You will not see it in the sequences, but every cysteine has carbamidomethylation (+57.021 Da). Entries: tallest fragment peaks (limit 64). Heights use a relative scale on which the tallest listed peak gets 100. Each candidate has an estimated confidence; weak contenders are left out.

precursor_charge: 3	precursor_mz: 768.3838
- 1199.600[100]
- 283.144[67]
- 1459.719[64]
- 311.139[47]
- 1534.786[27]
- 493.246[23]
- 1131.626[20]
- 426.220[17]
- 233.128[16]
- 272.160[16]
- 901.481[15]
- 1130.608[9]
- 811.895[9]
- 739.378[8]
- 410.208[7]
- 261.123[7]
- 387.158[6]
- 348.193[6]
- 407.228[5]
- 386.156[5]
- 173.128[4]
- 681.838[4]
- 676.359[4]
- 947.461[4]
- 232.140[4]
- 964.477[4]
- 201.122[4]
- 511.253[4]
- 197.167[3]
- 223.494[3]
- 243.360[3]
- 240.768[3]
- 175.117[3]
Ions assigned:
y1: 175.117
y2: 232.140
y4: 426.220
y6: 676.359
y8: 901.481
y11: 1199.600
y12^2+: 681.838
y13: 1459.719
y14^2+: 811.895
y17^2+: 947.461
b2: 311.139
b3: 410.208
b4: 511.253
b4-18: 493.246
a2: 283.144
internal VT-28: 173.128
internal VT: 201.122
internal YP-28: 233.128
internal YP: 261.123
internal TVA: 272.160
internal FVT: 348.193
Ranked matches: {"YFVTVAYPYPNSPQHIGHGR": 0.99}
Theoretical neutral mass: 2302.1283 Da
Error: +0.5 ppm
Intensity explained: 82%
Backbone bonds with an ion: 12 of 19
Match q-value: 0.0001
Species: Nitrososphaera viennensis
Neutral mass: 2302.130 Da
Stretches of unproven order: Y1-F2, V5-A6, P10-S12, P13-Q14, H15-I16, G17-H18

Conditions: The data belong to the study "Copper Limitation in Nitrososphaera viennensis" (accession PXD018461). Organism: Nitrososphaera viennensis EN76. Experimental condition: strain: EN76; material: cells; treatment: copper limitation (TETA chelator); time: 13 days; extract: TRIzol protein extract. Digestion of the proteins employed trypsin. For these measurements the instrument was Q Exactive Plus. Peaks come from MaxQuant's processed lists, in which most multiply charged fragments are given as 1+.